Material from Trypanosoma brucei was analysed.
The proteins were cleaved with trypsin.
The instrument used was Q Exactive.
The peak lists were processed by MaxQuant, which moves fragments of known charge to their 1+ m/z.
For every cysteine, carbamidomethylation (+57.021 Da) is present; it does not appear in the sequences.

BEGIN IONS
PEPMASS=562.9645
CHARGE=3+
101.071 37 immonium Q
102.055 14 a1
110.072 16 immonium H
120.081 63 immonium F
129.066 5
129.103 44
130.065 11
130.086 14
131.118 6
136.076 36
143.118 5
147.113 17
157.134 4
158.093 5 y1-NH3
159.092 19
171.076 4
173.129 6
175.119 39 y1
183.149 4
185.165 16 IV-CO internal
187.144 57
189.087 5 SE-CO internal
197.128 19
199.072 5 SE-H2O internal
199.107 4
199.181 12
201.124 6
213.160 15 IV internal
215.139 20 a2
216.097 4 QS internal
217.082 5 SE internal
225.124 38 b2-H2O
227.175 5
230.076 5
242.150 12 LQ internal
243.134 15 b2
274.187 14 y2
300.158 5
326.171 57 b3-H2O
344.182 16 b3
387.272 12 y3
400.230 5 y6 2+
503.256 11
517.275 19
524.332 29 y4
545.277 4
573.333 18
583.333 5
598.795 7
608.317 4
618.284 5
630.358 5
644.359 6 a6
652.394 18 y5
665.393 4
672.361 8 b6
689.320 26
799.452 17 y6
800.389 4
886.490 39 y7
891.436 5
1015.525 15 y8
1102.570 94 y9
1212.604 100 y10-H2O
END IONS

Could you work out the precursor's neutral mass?
M = (m/z − 1.00728) × 3 = 1685.872 Da.

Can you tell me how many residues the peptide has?
The peptide is 14 residues long.

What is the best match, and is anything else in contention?
[Acetyl]-SLTLQSESFQHIVR, 99%

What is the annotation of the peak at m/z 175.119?
m/z 175.119 is due to y1, that is, the last residue (R), charge 1+.

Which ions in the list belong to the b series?
b2, b3 and b6.